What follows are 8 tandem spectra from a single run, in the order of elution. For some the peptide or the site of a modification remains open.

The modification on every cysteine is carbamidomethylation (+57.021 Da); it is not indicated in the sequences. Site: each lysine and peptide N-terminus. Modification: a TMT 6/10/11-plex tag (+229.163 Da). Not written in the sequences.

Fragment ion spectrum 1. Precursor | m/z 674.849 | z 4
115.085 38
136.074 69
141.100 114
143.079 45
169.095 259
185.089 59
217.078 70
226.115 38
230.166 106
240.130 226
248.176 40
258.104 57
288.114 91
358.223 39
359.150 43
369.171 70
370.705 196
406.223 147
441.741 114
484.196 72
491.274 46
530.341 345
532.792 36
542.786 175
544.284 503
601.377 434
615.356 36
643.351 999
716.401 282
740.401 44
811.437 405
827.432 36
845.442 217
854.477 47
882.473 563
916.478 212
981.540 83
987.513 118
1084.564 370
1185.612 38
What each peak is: no assignments
Proposed sequence: not identified

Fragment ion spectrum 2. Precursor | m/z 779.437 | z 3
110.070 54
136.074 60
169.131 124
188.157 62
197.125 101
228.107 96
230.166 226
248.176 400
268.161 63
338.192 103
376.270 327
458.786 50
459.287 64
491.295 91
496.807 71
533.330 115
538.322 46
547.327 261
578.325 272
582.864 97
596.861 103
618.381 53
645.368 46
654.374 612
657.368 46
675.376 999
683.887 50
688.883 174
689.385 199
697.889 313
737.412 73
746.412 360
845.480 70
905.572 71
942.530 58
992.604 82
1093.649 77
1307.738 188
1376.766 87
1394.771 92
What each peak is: no assignments
Proposed sequence: no peptide assigned

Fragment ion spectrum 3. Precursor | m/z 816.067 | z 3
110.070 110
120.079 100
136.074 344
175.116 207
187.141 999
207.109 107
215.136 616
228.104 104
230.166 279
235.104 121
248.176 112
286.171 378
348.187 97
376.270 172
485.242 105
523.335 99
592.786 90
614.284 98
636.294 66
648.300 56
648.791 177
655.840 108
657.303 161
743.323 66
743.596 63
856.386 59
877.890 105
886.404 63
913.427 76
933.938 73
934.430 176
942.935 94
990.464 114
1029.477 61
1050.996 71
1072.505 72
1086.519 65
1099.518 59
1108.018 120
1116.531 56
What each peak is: no assignments
Proposed sequence: no reliable match

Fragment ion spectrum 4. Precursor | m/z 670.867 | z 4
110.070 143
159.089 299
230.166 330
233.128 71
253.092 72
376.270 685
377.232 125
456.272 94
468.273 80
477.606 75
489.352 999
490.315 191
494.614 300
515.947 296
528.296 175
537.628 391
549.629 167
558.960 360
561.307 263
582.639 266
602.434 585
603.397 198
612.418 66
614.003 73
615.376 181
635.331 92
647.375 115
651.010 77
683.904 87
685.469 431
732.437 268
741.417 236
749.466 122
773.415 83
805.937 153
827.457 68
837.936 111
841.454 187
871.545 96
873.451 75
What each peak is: {"110.07": "imm. H", "159.09": "imm. W", "230.17": "tag ion", "376.27": "y1+", "377.23": "b1+", "468.27": "y5++", "477.61": "b8+++", "489.35": "y2+", "490.32": "b2+", "515.95": "b9+++", "558.96": "b10+++", "582.64": "b11+++", "602.43": "y3+", "603.40": "b3+", "647.38": "b7++", "685.47": "y4-CH4SO+", "732.44": "b4+", "749.47": "y4+", "773.42": "b9++", "837.94": "b10++", "871.55": "y5-CH4SO+", "873.45": "b11++"}
Proposed sequence: FLLEM[+15.9949]GKHDEAWM[+15.9949]ILK [confident]
Calculated mass: 2679.4737 Da | Order not fixed by the main ion series: M5-K7

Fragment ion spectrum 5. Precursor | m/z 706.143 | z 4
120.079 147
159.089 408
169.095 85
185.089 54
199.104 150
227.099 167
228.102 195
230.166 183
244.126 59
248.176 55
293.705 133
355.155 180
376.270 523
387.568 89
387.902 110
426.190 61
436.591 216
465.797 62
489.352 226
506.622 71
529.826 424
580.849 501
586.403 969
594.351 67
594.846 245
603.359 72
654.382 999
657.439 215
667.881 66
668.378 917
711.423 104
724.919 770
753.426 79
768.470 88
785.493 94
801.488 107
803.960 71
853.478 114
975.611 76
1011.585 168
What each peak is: no assignments
Proposed sequence: unknown

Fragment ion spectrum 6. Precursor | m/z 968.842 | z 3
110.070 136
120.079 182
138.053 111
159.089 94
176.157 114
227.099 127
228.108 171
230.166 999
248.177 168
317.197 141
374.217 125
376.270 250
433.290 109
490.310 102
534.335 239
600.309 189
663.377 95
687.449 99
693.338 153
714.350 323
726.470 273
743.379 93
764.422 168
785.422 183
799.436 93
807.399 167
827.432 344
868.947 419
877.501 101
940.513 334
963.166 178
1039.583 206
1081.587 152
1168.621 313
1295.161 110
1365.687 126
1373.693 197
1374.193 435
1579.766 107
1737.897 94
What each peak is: {"120.08": "imm. F", "159.09": "imm. W", "227.10": "int PE", "230.17": "tag ion", "317.20": "b1+", "374.22": "b2+", "376.27": "y1+", "433.29": "y2+", "534.34": "y3+", "600.31": "b4+", "663.38": "y4+", "714.35": "b5+", "764.42": "y5+", "799.44": "a6+", "827.43": "b6+", "868.95": "y13++", "877.50": "y6+", "940.51": "b7+", "963.17": "prec-NH3+++", "1039.58": "b8+", "1081.59": "y8+", "1168.62": "b9+"}
Proposed sequence: SGPENLLVEPWTRDGFLTETGK [confident]
Calculated mass: 2903.5435 Da | Order not fixed by the main ion series: P3-E4, P10-D14, G15-F16

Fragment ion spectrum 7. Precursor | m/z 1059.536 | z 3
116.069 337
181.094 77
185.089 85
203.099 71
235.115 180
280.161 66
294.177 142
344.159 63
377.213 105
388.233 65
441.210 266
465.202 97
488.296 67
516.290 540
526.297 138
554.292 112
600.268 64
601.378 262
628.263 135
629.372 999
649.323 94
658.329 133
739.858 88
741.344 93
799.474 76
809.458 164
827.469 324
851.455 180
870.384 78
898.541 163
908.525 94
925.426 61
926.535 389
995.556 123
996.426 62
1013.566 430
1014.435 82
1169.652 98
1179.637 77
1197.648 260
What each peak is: {"116.07": "y1+", "185.09": "y2-H2O+", "203.10": "y2+", "235.12": "int PH", "294.18": "int PPV", "344.16": "int PVM[+15.9949]", "388.23": "b2+", "441.21": "int PPVM[+15.9949]", "465.20": "int PHTE", "488.30": "a3+", "516.29": "b3+", "554.29": "int PPVM[+15.9949]I", "601.38": "a4+", "628.26": "int PHTEY", "629.37": "b4+", "741.34": "int PHTEYI", "799.47": "a6+", "809.46": "b6-H2O+", "827.47": "b6+", "898.54": "a7+", "908.53": "b7-H2O+", "926.54": "b7+", "995.56": "b8-H2O+", "1013.57": "b8+", "1014.44": "y9-H2O+", "1169.65": "a10+", "1179.64": "b10-H2O+", "1197.65": "b10+"}
Proposed sequence: GTQLPTVSPSPPVM[+15.9949]IPTVPHTEYIEGSP [fairly confident]
Calculated mass: 3175.6314 Da | Order not fixed by the main ion series: G1-T2, P5-T6, P9-S10, P11-G26

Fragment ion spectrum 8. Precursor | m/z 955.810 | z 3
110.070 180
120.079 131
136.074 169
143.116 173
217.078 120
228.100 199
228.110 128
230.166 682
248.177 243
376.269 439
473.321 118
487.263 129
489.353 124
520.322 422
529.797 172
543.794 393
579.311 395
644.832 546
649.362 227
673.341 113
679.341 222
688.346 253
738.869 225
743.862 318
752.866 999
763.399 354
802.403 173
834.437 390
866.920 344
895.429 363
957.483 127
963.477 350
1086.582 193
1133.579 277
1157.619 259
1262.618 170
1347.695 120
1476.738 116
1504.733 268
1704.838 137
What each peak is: {"217.08": "int SE", "230.17": "tag ion", "376.27": "y1+", "520.32": "y3+", "543.79": "b7++", "579.31": "b8++", "644.83": "b9++", "649.36": "y4+", "679.34": "b10-H2O++", "688.35": "b10++", "743.86": "b11-H2O++", "752.87": "b11++", "763.40": "y5+", "802.40": "b12++", "834.44": "y6+", "866.92": "b13++", "895.43": "b14++", "963.48": "y7+", "1086.58": "b7+", "1133.58": "y9+", "1157.62": "b8+", "1262.62": "y10+", "1476.74": "a11+", "1504.73": "b11+"}
Proposed sequence: LREELSEAMSEVEGLEANEGSK [confident]
Calculated mass: 2864.4479 Da | Order not fixed by the main ion series: L1-E7, G20-S21

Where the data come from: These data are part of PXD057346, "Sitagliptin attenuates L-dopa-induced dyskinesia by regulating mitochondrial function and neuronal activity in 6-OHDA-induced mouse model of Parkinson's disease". Origin (species): Mus musculus. Experimental condition: run type: fraction series; material: striatum; mixed conditions: vehicle + L-dopa and sitagliptin + L-dopa; fraction: fraction 03. Digestion enzyme: trypsin. Instrument and fragmentation method: Orbitrap Exploris 240, HCD.